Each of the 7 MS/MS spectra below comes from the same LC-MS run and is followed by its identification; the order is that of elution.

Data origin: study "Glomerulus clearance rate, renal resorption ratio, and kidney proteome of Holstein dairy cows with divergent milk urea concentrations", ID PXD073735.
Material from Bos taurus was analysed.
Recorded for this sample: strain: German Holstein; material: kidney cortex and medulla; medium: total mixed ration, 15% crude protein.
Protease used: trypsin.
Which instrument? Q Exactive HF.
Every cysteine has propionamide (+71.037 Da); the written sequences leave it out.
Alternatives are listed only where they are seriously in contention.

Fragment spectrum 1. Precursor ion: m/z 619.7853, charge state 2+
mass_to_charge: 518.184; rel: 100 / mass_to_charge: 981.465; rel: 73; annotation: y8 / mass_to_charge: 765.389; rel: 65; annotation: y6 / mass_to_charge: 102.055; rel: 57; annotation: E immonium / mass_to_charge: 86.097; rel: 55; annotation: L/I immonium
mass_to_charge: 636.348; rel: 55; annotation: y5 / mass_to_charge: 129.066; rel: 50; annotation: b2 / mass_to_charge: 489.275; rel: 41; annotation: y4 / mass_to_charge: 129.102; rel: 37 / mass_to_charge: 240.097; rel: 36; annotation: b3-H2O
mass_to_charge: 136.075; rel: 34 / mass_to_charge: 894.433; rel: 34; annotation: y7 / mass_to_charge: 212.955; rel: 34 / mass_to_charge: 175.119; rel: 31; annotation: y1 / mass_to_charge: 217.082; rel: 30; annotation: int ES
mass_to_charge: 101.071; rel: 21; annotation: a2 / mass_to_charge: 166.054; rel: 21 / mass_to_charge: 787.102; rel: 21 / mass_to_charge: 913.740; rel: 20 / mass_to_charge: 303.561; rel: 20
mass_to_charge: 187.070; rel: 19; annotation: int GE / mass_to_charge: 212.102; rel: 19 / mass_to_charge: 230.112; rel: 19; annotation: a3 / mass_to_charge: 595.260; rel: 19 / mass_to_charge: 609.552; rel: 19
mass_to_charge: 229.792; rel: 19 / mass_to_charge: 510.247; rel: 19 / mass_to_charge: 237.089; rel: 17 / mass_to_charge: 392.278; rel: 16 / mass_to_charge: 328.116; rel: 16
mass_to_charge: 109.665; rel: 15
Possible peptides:
#1 AGESEEFSNIR | firm, 99%
Calculated monoisotopic mass: 1237.5575 Da; Share of listed intensity explained: 57%; Cleavages seen: 7 of 10; Species: Bos taurus

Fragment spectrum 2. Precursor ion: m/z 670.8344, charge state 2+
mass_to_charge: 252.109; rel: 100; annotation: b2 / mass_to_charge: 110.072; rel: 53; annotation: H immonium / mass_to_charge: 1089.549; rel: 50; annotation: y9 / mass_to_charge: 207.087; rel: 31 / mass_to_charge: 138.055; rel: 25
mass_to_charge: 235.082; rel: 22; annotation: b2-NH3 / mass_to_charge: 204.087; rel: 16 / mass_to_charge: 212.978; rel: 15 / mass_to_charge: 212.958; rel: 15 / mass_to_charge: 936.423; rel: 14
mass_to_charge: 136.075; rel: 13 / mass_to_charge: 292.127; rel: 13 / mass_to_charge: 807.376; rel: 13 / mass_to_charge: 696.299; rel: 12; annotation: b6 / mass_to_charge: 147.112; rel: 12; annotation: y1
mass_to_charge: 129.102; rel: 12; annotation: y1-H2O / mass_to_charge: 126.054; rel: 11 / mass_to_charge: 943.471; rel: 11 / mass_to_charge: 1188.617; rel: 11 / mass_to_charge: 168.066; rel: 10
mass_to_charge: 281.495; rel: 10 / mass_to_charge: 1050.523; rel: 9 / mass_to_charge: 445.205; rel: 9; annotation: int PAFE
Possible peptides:
#1 HNPAFELQEQK | good, 90%
Calculated monoisotopic mass: 1339.6521 Da; Share of listed intensity explained: 55%; Cleavages seen: 3 of 10; Species: Bos taurus

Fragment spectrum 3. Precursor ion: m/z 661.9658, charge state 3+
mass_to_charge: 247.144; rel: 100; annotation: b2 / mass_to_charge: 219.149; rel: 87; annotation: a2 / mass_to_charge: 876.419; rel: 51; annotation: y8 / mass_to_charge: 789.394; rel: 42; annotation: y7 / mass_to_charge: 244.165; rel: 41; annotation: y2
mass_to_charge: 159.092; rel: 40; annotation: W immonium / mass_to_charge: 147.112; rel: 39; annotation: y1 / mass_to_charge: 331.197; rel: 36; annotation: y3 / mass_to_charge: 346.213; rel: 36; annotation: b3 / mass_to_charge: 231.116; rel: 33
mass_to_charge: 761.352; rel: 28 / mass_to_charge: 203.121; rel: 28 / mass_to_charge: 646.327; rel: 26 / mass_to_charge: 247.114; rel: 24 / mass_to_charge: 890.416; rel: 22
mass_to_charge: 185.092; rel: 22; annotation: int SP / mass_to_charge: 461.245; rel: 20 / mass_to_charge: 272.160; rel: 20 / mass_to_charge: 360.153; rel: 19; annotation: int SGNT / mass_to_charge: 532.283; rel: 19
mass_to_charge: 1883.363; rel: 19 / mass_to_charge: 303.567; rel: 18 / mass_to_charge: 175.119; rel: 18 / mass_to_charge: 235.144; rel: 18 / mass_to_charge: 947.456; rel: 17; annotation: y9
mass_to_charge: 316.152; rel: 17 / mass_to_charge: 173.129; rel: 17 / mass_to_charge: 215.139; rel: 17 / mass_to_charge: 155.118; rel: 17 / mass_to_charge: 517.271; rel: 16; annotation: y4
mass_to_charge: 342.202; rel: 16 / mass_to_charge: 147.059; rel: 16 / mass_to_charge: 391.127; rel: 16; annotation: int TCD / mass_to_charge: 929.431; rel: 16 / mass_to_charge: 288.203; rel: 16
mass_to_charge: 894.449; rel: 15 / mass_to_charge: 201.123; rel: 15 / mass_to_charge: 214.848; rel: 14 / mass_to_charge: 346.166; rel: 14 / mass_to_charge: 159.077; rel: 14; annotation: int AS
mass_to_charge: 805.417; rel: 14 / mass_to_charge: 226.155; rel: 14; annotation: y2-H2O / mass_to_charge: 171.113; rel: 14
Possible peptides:
#1 VFVWTCDDASGNTWSPK | firm, 99%
Calculated monoisotopic mass: 1982.8833 Da; Share of listed intensity explained: 54%; Cleavages seen: 9 of 16; Species: Bos taurus

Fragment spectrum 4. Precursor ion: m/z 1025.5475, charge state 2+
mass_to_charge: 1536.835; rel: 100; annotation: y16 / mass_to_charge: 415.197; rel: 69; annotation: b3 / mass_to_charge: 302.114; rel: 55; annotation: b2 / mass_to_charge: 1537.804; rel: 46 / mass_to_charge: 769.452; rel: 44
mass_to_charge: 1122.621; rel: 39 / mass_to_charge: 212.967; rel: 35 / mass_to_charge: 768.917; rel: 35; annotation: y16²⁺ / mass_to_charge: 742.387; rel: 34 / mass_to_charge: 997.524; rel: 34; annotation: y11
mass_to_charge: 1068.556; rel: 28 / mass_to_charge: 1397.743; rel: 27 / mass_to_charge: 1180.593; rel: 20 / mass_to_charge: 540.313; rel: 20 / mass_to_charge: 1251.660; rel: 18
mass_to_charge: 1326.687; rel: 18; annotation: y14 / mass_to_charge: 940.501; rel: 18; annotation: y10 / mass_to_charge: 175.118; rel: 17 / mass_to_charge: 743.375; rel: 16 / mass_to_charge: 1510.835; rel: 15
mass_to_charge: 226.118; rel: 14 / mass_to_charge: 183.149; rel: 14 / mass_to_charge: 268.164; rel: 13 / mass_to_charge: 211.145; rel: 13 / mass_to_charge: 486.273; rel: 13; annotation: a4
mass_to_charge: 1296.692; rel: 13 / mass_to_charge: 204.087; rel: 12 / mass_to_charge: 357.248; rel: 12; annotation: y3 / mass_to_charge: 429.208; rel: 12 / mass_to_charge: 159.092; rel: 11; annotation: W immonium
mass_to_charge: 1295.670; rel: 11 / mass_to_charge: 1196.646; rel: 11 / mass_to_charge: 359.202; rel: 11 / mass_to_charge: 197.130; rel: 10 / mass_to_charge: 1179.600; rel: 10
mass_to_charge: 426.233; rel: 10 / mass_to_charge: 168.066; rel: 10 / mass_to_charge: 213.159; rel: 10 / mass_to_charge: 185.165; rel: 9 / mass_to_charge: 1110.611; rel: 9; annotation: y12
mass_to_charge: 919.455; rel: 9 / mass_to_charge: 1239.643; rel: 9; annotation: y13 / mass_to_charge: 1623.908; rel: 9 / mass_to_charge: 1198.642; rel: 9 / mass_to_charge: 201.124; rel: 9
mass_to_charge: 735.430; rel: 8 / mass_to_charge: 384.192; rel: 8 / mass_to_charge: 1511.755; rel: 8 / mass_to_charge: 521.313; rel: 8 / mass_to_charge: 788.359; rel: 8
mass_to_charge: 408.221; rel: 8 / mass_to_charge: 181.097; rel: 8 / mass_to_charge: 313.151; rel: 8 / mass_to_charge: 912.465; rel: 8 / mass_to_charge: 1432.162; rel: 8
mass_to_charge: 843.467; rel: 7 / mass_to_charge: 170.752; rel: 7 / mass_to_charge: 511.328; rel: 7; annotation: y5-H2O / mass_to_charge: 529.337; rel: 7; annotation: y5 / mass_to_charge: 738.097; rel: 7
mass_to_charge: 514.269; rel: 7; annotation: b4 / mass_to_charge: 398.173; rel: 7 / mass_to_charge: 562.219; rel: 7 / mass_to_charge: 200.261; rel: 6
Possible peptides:
#1 WDLVPLSELGGPEGATAPIK | firm, 99%
Calculated monoisotopic mass: 2049.0783 Da; Share of listed intensity explained: 37%; Cleavages seen: 10 of 19; Species: Bos taurus

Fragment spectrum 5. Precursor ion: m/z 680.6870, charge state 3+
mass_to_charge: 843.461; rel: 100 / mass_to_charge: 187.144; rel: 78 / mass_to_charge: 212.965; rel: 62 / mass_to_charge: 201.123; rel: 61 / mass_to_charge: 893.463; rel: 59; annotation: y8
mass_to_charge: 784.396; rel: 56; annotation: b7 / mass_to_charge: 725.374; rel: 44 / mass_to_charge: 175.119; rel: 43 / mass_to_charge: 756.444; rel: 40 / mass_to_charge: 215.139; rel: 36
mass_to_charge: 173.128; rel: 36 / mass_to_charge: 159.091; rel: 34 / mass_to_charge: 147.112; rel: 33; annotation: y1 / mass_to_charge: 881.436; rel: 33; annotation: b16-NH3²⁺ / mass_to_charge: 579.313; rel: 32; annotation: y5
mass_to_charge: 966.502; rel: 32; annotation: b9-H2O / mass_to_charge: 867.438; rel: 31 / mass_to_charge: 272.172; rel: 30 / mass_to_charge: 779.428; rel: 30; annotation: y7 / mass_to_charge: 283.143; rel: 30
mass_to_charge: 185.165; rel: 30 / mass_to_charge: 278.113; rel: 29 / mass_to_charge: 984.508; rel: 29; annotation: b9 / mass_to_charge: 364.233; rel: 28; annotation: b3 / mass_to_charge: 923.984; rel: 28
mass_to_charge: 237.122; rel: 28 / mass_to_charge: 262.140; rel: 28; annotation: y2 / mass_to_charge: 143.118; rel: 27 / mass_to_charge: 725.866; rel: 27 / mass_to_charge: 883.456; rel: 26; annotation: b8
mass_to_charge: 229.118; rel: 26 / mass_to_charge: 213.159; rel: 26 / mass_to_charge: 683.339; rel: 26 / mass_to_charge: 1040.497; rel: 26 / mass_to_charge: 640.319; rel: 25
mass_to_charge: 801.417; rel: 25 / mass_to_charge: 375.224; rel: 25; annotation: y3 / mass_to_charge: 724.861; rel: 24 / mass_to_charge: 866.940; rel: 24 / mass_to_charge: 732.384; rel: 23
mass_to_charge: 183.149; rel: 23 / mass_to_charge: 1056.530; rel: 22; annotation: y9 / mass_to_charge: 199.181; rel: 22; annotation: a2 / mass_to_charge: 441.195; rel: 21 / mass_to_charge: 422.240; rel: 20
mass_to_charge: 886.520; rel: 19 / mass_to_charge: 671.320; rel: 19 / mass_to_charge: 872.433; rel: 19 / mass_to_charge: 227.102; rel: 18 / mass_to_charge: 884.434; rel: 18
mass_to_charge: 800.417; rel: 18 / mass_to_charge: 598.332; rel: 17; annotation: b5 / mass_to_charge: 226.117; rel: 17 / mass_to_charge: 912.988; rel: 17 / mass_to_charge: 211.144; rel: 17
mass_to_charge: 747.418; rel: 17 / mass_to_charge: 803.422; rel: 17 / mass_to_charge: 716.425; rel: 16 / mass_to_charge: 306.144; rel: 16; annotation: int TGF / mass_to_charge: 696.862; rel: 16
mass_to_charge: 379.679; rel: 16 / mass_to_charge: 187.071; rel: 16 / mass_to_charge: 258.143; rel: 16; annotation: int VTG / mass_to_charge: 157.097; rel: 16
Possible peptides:
#1 LLHYAGEVTYNVTGFLDK | firm, 99%
Calculated monoisotopic mass: 2039.0364 Da; Share of listed intensity explained: 27%; Cleavages seen: 11 of 17; Species: Bos taurus

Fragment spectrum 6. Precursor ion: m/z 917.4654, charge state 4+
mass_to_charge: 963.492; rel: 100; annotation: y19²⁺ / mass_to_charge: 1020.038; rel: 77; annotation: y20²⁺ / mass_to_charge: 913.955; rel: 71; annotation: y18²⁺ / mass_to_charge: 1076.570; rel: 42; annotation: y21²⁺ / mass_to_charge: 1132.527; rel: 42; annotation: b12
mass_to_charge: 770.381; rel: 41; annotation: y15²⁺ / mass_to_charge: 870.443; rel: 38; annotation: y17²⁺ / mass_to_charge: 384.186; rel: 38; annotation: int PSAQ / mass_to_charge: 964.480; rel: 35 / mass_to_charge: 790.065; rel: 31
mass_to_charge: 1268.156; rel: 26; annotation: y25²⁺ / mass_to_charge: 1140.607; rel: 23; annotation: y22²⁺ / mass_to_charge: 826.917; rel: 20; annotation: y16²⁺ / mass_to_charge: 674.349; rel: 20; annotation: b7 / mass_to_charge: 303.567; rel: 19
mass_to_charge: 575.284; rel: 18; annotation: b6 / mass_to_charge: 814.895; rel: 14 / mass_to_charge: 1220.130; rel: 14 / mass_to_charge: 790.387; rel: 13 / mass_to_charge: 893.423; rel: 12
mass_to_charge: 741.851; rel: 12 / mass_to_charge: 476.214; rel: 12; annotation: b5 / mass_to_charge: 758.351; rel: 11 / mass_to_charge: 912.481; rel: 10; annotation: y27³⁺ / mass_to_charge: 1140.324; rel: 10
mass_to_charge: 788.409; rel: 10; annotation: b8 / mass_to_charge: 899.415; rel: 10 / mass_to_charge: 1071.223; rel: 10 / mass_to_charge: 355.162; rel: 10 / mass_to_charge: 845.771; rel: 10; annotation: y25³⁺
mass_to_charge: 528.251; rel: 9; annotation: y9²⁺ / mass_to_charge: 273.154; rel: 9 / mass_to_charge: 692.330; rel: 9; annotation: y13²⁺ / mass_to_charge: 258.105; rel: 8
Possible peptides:
#1 SGLAM[Oxidation]VVNGSAEPSAQLLVSSIGVVGTAEENRGHSAR | good, 90%
Calculated monoisotopic mass: 3665.8431 Da; Share of listed intensity explained: 74%; Cleavages seen: 16 of 36

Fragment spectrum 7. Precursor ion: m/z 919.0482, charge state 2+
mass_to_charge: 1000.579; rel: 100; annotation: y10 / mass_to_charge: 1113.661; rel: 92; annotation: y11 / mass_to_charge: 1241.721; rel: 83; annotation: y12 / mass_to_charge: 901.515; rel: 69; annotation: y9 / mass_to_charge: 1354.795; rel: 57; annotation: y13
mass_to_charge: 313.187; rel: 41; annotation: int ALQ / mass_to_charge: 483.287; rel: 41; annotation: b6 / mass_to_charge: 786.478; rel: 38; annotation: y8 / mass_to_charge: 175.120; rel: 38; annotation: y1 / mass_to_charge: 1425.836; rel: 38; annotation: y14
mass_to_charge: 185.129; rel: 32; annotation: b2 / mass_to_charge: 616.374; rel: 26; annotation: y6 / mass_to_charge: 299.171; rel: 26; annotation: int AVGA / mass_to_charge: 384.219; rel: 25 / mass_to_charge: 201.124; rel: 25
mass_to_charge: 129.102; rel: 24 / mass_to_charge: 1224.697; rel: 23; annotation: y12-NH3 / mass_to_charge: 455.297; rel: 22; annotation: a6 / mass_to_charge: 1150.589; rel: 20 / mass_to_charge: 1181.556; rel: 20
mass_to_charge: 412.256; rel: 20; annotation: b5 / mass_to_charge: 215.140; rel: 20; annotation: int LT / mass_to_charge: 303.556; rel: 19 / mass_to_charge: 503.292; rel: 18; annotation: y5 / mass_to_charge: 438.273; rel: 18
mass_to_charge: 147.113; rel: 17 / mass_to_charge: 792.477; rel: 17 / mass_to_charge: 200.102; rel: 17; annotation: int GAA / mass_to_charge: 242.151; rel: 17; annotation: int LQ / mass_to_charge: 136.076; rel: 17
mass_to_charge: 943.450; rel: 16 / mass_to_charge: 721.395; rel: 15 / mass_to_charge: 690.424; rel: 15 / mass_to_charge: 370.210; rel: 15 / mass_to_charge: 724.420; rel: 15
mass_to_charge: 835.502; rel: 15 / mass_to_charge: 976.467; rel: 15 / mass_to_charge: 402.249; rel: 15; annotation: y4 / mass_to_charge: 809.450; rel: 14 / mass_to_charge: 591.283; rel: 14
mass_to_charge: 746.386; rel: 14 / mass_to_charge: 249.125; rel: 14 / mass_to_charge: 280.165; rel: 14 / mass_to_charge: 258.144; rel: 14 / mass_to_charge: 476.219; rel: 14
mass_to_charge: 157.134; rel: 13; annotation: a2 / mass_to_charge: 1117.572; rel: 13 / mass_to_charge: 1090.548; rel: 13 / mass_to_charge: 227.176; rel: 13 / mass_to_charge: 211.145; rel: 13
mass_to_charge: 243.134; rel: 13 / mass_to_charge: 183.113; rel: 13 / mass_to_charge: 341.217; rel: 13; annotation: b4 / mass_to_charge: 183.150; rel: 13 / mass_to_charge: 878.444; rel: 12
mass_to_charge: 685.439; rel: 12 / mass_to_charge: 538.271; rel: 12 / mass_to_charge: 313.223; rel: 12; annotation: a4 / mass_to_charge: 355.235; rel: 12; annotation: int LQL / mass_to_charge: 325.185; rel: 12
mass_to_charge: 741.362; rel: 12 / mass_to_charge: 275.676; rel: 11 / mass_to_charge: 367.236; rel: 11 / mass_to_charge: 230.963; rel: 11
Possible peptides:
#1 LAVGAALQLVDAVLTGAVR | firm, 99%
Calculated monoisotopic mass: 1836.0833 Da; Share of listed intensity explained: 60%; Cleavages seen: 13 of 18; Species: Bos taurus